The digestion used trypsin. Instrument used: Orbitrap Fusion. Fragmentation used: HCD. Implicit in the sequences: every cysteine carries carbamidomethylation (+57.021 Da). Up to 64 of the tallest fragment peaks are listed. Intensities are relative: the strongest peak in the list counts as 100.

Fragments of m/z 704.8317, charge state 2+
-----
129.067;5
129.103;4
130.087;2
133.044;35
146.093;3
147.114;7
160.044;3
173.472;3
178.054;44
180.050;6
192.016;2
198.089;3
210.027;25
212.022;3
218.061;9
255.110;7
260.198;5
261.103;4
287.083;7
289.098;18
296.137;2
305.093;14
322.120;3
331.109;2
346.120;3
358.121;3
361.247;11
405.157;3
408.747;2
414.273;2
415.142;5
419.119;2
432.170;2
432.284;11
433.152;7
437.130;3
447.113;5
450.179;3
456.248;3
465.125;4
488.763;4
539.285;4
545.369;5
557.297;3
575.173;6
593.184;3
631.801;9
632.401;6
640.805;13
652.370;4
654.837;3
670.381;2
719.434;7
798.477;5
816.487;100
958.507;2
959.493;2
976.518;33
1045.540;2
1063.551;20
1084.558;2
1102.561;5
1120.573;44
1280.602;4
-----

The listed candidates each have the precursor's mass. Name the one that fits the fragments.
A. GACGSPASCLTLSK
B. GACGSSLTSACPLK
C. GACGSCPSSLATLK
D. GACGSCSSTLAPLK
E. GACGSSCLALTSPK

Candidate C.

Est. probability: 99%
Labelled peaks:
y8+ 816.487
y11+ 1120.573
immonium C(cam) 133.044
y9+ 976.518
y10+ 1063.551
b3+ 289.098
internal-CGS 305.093
y12++ 640.805
y4+ 432.284
y3+ 361.247
internal-CG 218.061
y12-H2O++ 631.801
internal-CGS-H2O 287.083
y1+ 147.114
b5+ 433.152
y7+ 719.434
y6+ 632.401
b6-H2O+ 575.173
y2+ 260.198
y8-H2O+ 798.477
y5+ 545.369
y11-H2O+ 1102.561
b5-H2O+ 415.142
b2+ 129.067
a3+ 261.103
y9++ 488.763
internal-CGSC 465.125
y1-H2O+ 129.103
y12+ 1280.602
internal-PSSLA 456.248
b4+ 346.120
a5+ 405.157
internal-PSSLAT 557.297
b6+ 593.184
y9-H2O+ 958.507
y10-H2O+ 1045.540
y1-NH3+ 130.087
y8++ 408.747
y4-H2O+ 414.273
y9-NH3+ 959.493